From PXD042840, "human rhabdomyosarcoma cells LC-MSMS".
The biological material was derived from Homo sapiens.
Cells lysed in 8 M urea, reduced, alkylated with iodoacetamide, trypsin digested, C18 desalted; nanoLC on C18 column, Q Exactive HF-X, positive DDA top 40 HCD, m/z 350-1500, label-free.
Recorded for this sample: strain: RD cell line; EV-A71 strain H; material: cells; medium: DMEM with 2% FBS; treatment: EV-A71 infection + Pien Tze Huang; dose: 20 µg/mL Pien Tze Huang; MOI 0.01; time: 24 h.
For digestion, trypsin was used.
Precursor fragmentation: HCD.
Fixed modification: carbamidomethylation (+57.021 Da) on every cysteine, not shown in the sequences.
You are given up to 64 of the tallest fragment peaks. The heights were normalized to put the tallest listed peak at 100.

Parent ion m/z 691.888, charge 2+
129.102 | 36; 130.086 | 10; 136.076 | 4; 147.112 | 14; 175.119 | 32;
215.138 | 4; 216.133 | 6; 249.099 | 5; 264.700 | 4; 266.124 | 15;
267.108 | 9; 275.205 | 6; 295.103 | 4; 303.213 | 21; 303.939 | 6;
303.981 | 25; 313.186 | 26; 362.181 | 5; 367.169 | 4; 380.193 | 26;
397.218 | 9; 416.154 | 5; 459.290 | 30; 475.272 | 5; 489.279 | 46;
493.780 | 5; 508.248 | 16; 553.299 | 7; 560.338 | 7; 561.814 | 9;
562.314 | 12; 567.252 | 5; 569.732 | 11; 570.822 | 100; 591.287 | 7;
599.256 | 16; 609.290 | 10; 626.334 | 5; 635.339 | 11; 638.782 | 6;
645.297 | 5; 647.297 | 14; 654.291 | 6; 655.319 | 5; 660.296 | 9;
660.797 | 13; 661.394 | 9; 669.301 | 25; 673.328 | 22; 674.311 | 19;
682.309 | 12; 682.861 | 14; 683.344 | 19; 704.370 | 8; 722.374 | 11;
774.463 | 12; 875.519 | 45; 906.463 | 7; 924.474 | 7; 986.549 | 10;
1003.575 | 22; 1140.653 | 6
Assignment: IEHQTITTPSKK (confidence 99%)
PTMs: none
Formula: C60H103N17O20
Matched intensity: 58%
Protein match: Replication factor C subunit 3 (RFC3, P40938)
Residues: 69-80
Protein's organism: Homo sapiens
Peak assignments: y1 = 147.112, y2 = 275.205, y4 = 459.290, y5 = 560.338, y6 = 661.394, y7 = 774.463, y8 = 875.519, y9 = 1003.575, y10 = 1140.653, y10^2 = 570.822, y11^2 = 635.339, b3 = 380.193, b4 = 508.248, b5 = 609.290, b6 = 722.374, b8 = 924.474, y1-18 = 129.102, y1-17 = 130.086, y9-17 = 986.549, y9-17^2 = 493.780, y10-18^2 = 561.814, y10-17^2 = 562.314, y11-18^2 = 626.334, b3-18 = 362.181, b5-18 = 591.287, b6-18 = 704.370, b8-18 = 906.463, a2 = 215.138, internal SK = 216.133, internal EH-18 = 249.099, internal HQ = 266.124, internal EH = 267.108, internal PSK = 313.186, internal HQT = 367.169